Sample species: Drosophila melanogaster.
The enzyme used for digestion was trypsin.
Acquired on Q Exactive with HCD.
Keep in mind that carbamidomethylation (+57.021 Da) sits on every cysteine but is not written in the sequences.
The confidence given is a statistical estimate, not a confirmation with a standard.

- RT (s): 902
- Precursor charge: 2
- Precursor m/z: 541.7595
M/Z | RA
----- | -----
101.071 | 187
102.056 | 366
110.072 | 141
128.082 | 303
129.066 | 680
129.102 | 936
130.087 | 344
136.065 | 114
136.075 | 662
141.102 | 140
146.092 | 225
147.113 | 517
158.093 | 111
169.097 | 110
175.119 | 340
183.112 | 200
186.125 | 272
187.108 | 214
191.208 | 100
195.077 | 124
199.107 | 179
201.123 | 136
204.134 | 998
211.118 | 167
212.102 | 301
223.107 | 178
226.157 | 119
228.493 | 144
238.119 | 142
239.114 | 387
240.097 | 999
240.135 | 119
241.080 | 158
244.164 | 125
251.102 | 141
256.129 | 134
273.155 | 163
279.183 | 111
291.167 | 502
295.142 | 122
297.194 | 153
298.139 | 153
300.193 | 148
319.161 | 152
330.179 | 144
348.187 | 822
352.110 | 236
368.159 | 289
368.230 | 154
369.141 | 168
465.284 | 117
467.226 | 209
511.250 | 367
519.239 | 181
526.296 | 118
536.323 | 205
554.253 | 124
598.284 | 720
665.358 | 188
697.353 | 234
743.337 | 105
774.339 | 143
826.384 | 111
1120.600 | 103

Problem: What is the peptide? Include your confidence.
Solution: QQEVSYGSGK (99%)

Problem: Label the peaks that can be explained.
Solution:
a1	101.071
imm. E	102.056
y1-H2O	129.102
y1-NH3	130.087
imm. Y	136.075
y1	147.113
y2-H2O	186.125
y2-NH3	187.108
y2	204.134
internal SY-CO	223.107
b2-H2O	239.114
b2-NH3	240.097
internal SY	251.102
y5++	256.129
y3-H2O	273.155
y3	291.167
y4-H2O	330.179
y4	348.187
b3-H2O	368.159
b3-NH3	369.141
b4-H2O	467.226
y5	511.250
b5-H2O	554.253
y6	598.284
y7	697.353
b7-H2O	774.339
Probably co-isolated: KPAPAAEPESEAEDGK (3+), giving b2 226.157, b3 297.194, y3 319.161, b5 465.284, y5 519.239, b6 536.323, b7 665.358